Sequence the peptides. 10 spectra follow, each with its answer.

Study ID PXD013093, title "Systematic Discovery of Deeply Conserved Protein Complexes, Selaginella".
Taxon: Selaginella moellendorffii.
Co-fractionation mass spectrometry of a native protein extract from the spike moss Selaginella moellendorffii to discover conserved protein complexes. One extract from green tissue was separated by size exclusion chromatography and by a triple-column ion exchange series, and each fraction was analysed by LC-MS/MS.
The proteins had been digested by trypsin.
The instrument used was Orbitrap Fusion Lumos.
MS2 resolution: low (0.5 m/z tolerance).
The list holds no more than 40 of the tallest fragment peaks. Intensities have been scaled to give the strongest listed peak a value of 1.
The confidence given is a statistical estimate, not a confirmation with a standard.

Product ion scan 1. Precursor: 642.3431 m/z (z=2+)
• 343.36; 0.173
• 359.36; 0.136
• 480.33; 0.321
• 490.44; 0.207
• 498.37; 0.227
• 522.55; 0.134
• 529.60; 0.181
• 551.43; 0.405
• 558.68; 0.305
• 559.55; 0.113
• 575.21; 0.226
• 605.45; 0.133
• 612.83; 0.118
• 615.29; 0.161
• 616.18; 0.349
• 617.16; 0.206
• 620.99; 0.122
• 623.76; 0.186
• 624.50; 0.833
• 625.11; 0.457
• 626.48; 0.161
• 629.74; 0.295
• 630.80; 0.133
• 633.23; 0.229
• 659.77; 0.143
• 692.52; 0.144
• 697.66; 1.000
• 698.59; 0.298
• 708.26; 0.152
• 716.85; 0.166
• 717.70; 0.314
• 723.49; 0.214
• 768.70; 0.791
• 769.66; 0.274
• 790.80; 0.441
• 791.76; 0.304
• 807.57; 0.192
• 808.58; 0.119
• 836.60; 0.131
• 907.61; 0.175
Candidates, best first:
1) EPMGTAGPLALAR (good, 90%)
Mods: none; Chemical formula: C55H94N16O17S; Mass error: +1.0 ppm; Share of listed intensity explained: 26%; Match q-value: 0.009; Precursor neutral mass: 1282.672 Da
Peaks accounted for: 359.36 = y(3) | 633.23 = p-H2O++ | 697.66 = y(7) | 698.59 = y(7) isotope | 768.70 = y(8) | 769.66 = y(8) isotope

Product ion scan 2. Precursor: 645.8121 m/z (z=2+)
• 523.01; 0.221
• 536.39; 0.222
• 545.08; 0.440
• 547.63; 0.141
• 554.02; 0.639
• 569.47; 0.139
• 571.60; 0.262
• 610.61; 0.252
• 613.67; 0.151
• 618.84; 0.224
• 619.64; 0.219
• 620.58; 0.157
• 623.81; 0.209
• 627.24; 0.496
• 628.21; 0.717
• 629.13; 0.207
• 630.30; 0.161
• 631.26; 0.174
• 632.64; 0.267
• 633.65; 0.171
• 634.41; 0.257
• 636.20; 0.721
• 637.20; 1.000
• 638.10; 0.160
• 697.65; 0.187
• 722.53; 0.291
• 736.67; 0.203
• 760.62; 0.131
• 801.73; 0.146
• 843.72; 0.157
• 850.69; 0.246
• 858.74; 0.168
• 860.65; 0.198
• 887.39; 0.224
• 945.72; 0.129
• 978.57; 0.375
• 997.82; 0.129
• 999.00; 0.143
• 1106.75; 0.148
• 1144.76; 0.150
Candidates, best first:
1) ALQQQWEMEK (firm, 99%)
Mods: none; Chemical formula: C56H87N15O18S; Mass error: +1.7 ppm; Share of listed intensity explained: 37%; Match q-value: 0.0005; Precursor neutral mass: 1289.610 Da
Peaks accounted for: 536.39 = y(4) | 545.08 = y(8)-H2O++ | 554.02 = y(8)++ | 569.47 = b(5) | 610.61 = y(9)++ | 637.20 = p-H2O++ | 722.53 = y(5) | 850.69 = y(6) | 978.57 = y(7) | 1106.75 = y(8) | 1144.76 = b(9)

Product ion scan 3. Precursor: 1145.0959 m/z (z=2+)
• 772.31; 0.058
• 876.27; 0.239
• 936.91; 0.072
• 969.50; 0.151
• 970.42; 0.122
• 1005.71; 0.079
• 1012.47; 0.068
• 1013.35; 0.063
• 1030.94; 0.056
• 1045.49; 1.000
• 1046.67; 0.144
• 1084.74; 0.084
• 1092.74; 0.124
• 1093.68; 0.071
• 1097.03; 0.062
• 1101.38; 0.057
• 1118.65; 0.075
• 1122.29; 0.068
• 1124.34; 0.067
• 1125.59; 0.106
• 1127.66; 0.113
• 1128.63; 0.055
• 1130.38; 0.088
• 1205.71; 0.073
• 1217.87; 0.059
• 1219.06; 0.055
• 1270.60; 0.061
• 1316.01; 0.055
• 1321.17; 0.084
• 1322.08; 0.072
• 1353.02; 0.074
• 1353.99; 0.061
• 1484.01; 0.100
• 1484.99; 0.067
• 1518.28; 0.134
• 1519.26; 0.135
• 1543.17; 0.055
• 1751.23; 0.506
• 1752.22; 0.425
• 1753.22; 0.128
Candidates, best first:
1) TVPAAVPGIMFLSGGQSEVEATK (good, 90%)
Mods: none; Chemical formula: C101H165N25O33S; Mass error: +2.2 ppm; Share of listed intensity explained: 56%; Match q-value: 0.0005; Precursor neutral mass: 2288.177 Da
Peaks accounted for: 876.27 = y(17)++ | 1005.71 = y(10) | 1045.49 = y(21)++ | 1084.74 = b(11) | 1092.74 = y(11) | 1093.68 = y(11) isotope | 1205.71 = y(12) | 1353.02 = y(13) | 1353.99 = y(13) isotope | 1484.01 = y(14) | 1484.99 = y(14) isotope | 1751.23 = y(17) | 1752.22 = y(17) isotope

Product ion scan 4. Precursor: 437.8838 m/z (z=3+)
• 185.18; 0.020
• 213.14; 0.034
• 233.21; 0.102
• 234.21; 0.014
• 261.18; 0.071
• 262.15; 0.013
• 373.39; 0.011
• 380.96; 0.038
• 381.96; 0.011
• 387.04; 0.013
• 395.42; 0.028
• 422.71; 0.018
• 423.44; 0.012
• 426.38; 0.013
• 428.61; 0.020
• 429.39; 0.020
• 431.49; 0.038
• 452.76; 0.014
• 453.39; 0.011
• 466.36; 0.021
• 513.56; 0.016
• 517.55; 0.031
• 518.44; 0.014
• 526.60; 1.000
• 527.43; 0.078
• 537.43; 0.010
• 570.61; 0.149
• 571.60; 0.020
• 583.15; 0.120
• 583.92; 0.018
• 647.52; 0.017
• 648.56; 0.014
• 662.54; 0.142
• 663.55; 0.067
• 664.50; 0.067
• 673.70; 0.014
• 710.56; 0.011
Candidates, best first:
1) FLFDAAESHFK (firm, 99%)
Mods: none; Chemical formula: C63H86N14O17; Mass error: +0.0 ppm; Share of listed intensity explained: 60%; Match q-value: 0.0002; Precursor neutral mass: 1310.630 Da
Peaks accounted for: 233.21 = a(2) | 261.18 = b(2) | 395.42 = y(7)++ | 431.49 = y(3) | 517.55 = y(9)-H2O++ | 526.60 = y(9)++ | 583.15 = y(10)++

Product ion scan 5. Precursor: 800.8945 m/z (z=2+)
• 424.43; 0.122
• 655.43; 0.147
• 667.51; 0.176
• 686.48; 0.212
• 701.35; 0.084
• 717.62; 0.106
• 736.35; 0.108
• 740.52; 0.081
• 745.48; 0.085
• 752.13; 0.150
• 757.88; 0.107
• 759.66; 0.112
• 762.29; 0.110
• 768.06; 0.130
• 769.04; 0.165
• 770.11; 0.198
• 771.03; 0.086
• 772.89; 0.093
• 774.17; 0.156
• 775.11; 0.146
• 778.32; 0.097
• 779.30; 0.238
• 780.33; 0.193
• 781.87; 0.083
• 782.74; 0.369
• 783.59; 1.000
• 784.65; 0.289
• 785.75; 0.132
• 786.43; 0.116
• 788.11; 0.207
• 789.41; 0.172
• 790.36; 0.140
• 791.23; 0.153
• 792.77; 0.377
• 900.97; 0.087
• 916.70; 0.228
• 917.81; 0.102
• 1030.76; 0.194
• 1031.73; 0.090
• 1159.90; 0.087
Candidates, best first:
1) EALEQNPQSAEVASK (good, 90%)
Mods: none; Chemical formula: C66H109N19O27; Mass error: +0.3 ppm; Share of listed intensity explained: 17%; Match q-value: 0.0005; Protein's organism: Selaginella moellendorffii; Precursor neutral mass: 1599.774 Da
Peaks accounted for: 667.51 = b(6)-H2O | 782.74 = b(7) | 916.70 = y(9) | 917.81 = y(9) isotope | 1030.76 = y(10) | 1031.73 = y(10) isotope

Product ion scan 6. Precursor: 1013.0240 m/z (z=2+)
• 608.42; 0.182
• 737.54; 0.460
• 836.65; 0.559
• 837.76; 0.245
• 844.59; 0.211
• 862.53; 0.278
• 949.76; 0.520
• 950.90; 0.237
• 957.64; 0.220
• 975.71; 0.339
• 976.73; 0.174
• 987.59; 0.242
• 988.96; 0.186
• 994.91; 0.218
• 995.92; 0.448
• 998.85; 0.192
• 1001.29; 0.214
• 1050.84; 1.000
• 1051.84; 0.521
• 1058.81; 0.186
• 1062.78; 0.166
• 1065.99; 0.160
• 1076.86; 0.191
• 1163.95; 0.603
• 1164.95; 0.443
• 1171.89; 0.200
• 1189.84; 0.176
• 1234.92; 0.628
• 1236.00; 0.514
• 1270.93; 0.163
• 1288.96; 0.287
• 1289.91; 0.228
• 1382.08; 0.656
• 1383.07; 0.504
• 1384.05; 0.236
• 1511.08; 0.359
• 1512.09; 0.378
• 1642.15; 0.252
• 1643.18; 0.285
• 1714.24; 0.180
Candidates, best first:
1) GPGTAMEFALTLVEQLYGK (firm, 99%)
Mods: none; Chemical formula: C92H145N21O28S; Mass error: +2.3 ppm; Share of listed intensity explained: 82%; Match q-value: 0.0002; Precursor neutral mass: 2024.033 Da
Peaks accounted for: 737.54 = y(6) | 836.65 = y(7) | 837.76 = y(7) isotope | 844.59 = b(9)-H2O | 862.53 = b(9) | 949.76 = y(8) | 950.90 = y(8) isotope | 957.64 = b(10)-H2O | 975.71 = b(10) | 976.73 = b(10) isotope | 1050.84 = y(9) | 1051.84 = y(9) isotope | 1058.81 = b(11)-H2O | 1076.86 = b(11) | 1163.95 = y(10) | 1164.95 = y(10) isotope | 1171.89 = b(12)-H2O | 1189.84 = b(12) | 1234.92 = y(11) | 1236.00 = y(11) isotope | 1270.93 = b(13)-H2O | 1288.96 = b(13) | 1289.91 = b(13) isotope | 1382.08 = y(12) | 1383.07 = y(12) isotope | 1511.08 = y(13) | 1512.09 = y(13) isotope | 1642.15 = y(14) | 1643.18 = y(14) isotope

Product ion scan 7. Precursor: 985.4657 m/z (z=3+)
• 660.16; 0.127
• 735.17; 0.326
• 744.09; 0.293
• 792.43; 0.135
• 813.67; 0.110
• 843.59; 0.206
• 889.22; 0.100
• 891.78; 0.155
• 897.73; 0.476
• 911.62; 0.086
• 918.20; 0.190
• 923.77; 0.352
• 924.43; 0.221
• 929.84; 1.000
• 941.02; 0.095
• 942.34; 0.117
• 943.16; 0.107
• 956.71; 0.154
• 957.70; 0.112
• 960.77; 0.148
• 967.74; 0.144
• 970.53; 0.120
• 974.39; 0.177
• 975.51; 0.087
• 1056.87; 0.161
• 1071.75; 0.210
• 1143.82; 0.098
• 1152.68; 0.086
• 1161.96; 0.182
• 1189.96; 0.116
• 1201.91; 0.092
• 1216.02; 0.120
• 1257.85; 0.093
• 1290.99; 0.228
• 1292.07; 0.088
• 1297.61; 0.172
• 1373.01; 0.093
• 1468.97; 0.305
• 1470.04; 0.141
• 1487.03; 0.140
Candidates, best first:
1) APHTAVHVFGGSPNNPNGEDLGNFYSAGK (good, 90%)
Mods: none; Chemical formula: C130H188N38O42; Mass error: +0.3 ppm; Share of listed intensity explained: 65%; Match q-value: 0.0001; Precursor neutral mass: 2953.375 Da
Peaks accounted for: 735.17 = y(14)++ | 744.09 = b(15)++ | 813.67 = b(8) | 843.59 = y(8) | 897.73 = y(17)++ | 918.20 = b(27)+++ | 929.84 = y(27)+++ | 941.02 = y(18)++ | 956.71 = y(9) | 957.70 = y(9) isotope | 960.77 = b(9) | 1056.87 = b(21)++ or b(11)-H2O | 1071.75 = y(10) | 1143.82 = b(12)-H2O | 1161.96 = b(12) | 1189.96 = y(23)++ | 1216.02 = b(24)++ | 1257.85 = y(12) | 1373.01 = b(14) | 1468.97 = y(14) | 1470.04 = y(14) isotope | 1487.03 = b(15)

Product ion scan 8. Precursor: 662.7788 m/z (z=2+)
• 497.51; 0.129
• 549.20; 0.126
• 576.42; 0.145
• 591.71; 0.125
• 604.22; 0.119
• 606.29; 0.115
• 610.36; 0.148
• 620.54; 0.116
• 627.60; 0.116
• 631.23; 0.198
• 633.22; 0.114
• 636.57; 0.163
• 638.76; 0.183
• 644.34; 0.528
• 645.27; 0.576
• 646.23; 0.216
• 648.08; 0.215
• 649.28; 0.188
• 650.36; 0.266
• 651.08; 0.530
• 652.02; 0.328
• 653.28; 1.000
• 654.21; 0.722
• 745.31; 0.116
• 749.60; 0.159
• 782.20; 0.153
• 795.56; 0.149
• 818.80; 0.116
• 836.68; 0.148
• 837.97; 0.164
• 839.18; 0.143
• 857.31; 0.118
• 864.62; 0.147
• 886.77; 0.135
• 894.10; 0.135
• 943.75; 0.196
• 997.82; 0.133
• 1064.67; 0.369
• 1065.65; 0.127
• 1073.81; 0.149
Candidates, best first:
1) MEAEDEFNPSR (good, 90%)
Mods: none; Chemical formula: C54H81N15O22S; Mass error: +2.2 ppm; Share of listed intensity explained: 24%; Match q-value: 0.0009; Precursor neutral mass: 1323.543 Da
Peaks accounted for: 497.51 = y(8)++ | 576.42 = b(5) | 620.54 = y(5) | 653.28 = p-H2O++ | 749.60 = y(6) | 864.62 = y(7) | 1064.67 = y(9) | 1065.65 = y(9) isotope

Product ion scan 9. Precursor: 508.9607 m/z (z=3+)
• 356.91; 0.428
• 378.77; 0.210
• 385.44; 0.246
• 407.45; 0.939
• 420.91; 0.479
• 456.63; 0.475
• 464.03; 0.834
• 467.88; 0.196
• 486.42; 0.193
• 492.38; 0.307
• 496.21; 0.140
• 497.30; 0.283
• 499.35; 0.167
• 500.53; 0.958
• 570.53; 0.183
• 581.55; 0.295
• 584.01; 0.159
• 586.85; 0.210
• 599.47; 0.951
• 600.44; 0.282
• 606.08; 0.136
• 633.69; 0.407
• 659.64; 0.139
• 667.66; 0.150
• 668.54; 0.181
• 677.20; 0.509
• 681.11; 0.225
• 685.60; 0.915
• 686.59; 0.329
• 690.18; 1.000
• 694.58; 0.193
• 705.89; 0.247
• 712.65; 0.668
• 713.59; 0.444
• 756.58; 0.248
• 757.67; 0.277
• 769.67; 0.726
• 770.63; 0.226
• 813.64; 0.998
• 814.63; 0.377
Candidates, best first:
1) ATAELLLGADNPVIK (firm, 99%)
Mods: none; Chemical formula: C68H117N17O22; Mass error: +2.9 ppm; Share of listed intensity explained: 77%; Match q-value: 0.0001; Precursor neutral mass: 1523.860 Da
Peaks accounted for: 356.91 = b(7)++ | 378.77 = y(7)++ | 385.44 = b(8)++ | 407.45 = y(8)++ | 420.91 = b(9)++ | 456.63 = y(4) | 464.03 = y(9)++ | 486.42 = b(5) | 570.53 = y(5) | 581.55 = b(6)-H2O | 584.01 = b(12)++ | 599.47 = b(6) | 600.44 = b(6) isotope | 633.69 = b(13)++ | 677.20 = y(13)++ | 681.11 = b(14)-H2O++ | 685.60 = y(6) | 686.59 = y(6) isotope | 690.18 = b(14)++ | 694.58 = b(7)-H2O | 712.65 = b(7) | 756.58 = y(7) | 769.67 = b(8) | 770.63 = b(8) isotope | 813.64 = y(8) | 814.63 = y(8) isotope

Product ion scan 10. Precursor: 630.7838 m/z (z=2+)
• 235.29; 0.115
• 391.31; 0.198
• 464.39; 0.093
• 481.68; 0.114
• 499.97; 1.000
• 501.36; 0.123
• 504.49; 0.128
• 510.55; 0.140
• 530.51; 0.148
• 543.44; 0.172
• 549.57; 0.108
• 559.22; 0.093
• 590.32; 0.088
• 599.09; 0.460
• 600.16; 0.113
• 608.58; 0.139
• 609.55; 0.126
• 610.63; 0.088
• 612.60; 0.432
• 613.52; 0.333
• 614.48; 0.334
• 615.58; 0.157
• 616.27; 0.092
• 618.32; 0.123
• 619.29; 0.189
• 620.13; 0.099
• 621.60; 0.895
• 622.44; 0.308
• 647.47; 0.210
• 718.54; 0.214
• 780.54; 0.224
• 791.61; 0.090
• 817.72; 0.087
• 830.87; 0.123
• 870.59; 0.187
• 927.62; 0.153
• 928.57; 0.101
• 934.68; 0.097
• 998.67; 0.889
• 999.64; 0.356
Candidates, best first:
1) YVAM[Oxidation]M[Oxidation]ELSER (firm, 99%)
Mods: oxidation on M4 and oxidation on M5; Chemical formula: C52H85N13O19S2; Mass error: +0.3 ppm; Share of listed intensity explained: 49%; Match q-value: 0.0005; Precursor neutral mass: 1259.553 Da
Peaks accounted for: 235.29 = a(2) | 391.31 = y(3) | 464.39 = y(7)++ or b(4)-NH3 | 499.97 = y(8)++ | 504.49 = y(4) | 549.57 = y(9)++ | 621.60 = p-H2O++ | 780.54 = y(6) | 870.59 = b(7) | 927.62 = y(7) | 928.57 = y(7) isotope | 998.67 = y(8) | 999.64 = y(8) isotope